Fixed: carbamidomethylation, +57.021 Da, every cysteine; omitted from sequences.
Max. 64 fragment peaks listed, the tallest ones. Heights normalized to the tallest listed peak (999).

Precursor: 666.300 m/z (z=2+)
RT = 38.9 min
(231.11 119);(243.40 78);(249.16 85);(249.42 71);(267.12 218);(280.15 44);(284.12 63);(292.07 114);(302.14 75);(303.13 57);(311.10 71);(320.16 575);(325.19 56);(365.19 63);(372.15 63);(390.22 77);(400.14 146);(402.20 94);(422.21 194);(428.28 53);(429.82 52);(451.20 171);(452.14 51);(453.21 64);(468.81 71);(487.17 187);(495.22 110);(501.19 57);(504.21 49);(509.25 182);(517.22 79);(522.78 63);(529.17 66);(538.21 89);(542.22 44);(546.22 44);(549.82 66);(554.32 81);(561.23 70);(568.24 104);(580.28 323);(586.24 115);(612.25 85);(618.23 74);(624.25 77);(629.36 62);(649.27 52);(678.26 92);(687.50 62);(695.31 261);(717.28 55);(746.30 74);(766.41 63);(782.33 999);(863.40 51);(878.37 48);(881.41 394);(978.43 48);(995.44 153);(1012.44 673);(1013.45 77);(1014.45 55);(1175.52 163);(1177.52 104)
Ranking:
  [Carbamyl]-LYMVSDASGSMK - good, 85%
  something else - speculative, 15%
Formula: C55H90N14O20S2
Explained intensity: 51%
Cleavages seen: 9 of 11
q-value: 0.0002
Peak labels:
y3	365.19
y4	422.21
y5	509.25
y6	580.28
y7	695.31
y8	782.33
y9	881.41
y10	1012.44
y11	1175.52
b2	320.16
b3	451.20
y9-H2O	863.40
internal VSD-H2O	284.12
internal VSD	302.14

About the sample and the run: Organism: Ovis aries. Proteins were subjected to digestion with trypsin. Instrument used: timsTOF Pro.